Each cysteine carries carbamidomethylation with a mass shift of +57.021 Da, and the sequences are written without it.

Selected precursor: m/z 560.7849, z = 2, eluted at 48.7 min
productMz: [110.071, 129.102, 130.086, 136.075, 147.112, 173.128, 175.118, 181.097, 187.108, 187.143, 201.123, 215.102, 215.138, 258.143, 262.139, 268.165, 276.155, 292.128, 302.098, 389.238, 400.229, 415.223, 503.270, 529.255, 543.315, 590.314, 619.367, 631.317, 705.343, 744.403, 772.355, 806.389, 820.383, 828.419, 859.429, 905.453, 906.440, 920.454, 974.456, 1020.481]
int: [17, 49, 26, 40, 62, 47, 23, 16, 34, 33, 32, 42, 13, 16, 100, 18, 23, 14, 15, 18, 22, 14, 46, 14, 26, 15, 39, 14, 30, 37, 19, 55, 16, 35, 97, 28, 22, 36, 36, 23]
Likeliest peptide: DVRPYIDDK
Confidence: about even
Not ruled out: DVRPYLDDK (about even)
I/L variants: identical fragment masses.
Precursor neutral mass: 1119.555 Da
Peak assignments, taking the likeliest candidate: 147.112 -> y1 +K, 262.139 -> y2 +D, 503.270 -> y8²⁺, 215.102 -> b2 +DV, 631.317 -> b5 +RPY, 744.403 -> b6 +I, 859.429 -> b7 +D, 974.456 -> b8 +D, 129.102 -> y1-H2O, 130.086 -> y1-NH3, 187.108 -> a2, 136.075 -> imm. Y
Another precursor seems to contribute: VDVTDAAATEK, 2+, precursor 560.28. Ions: 276.155 -> y2, 590.314 -> y6, 705.343 -> y7, 806.389 -> y8, 905.453 -> y9, 1020.481 -> y10

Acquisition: Protease used: trypsin. Mass spectrometer: Orbitrap Exploris 480. Fragmentation method: HCD.